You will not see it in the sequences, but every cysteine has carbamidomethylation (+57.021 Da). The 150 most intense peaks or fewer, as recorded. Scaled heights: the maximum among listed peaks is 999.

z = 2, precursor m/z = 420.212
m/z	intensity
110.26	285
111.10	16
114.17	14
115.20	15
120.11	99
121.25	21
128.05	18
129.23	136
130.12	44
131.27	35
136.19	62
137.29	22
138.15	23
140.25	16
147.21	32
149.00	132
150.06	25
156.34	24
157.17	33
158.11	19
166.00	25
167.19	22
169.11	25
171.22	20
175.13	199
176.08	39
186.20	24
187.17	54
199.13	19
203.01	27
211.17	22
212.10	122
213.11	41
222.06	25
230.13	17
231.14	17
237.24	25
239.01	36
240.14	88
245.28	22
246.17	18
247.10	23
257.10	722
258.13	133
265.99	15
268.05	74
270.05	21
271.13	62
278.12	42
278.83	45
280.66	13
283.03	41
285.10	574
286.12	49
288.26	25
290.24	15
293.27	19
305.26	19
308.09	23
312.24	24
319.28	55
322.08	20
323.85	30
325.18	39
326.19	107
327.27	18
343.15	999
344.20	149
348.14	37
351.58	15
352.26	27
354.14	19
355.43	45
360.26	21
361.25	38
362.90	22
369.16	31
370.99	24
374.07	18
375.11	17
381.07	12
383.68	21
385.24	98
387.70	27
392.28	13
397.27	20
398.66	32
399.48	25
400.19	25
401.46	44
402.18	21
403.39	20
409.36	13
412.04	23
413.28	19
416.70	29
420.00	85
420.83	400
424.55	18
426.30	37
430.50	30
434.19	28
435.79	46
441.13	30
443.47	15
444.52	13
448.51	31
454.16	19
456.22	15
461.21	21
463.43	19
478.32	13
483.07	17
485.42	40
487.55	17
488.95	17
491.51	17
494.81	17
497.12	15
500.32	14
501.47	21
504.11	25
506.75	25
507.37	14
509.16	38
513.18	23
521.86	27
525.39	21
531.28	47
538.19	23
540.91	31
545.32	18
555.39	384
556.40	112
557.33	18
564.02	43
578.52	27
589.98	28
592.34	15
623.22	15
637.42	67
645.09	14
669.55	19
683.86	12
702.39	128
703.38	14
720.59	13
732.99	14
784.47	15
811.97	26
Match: HFPDPAR
Estimated probability: 0.90
Mods: none | Theoretical neutral mass: 838.4086 Da | Intensity explained: 41% | Bonds covered: 4 of 6 | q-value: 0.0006
Ion assignments:
mz,ion
120.11,immonium F
175.13,y1
257.10,a2
285.10,b2
325.18,y3-H2O
326.19,y3-NH3
343.15,y3
555.39,y5
556.40,y5 M+1
702.39,y6
703.38,y6 M+1

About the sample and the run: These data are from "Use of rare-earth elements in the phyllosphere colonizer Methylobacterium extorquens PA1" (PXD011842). The sample was sourced from Methylorubrum extorquens PA1. Recorded for this sample: strain: PA1; material: bacterial cells. Digest: trypsin. The peptide ions were fragmented by HCD; the mass spectrometer was Orbitrap Fusion. Fragments were measured at unit resolution, so match them within 0.5 m/z.